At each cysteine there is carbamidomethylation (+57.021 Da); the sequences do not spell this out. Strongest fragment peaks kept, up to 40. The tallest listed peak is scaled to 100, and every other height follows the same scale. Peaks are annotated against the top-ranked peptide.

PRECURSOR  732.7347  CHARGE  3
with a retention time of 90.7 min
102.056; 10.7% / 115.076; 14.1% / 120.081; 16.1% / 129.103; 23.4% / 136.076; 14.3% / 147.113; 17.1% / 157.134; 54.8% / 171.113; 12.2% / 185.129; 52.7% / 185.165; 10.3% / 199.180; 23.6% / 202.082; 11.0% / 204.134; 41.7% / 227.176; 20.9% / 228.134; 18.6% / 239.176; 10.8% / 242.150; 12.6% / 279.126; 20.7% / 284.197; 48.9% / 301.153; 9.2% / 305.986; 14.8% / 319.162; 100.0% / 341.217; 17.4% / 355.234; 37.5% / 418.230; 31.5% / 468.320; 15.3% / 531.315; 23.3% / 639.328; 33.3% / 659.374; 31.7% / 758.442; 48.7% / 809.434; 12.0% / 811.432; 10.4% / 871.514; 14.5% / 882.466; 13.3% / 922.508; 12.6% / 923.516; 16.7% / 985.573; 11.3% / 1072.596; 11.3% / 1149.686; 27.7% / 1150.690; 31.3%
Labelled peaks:
y1 +K 147.113
y2 +G 204.134
y3 +N[Deamidated] 319.162
y4 +V 418.230
y5 +L 531.315
y6 +Q 659.374
y7 +V 758.442
y9 +NL 985.573
y10 +S 1072.596
b2 +AI 185.129
b3 +V 284.197
b4 +A 355.234
b5 +L 468.320
b9 882.466
y1-H2O 129.103
y3-H2O 301.153
a2 157.134
internal-VA 171.113
internal-SN 202.082
internal-NL 228.134
internal-LQ 242.150
internal-LVQ 341.217
immonium E 102.056
Best hit: AIVALQNDGIESNLVQLVN[Deamidated]GK (confidence 99%)
PTMs: deamidation on N19; Calculated mass: 2195.1798 Da; Intensity explained: 68%; Bond coverage: 14 of 20; Source protein: Precursor of the S-layer proteins (slpA, Q183M8); Organism: Clostridioides difficile; Precursor neutral mass: 2195.182 Da; Order not fixed by the main ion series: A1-I2, Q6-G9, I10-E11, N13-L14

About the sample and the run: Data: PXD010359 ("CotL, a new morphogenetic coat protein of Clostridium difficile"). Sample source (organism): Clostridioides difficile 630. Conditions of this sample: strain: 630; material: spores; extract: total spore proteins, urea 8 M. Proteins were digested with trypsin. Spectra were recorded on Q Exactive HF using HCD fragmentation.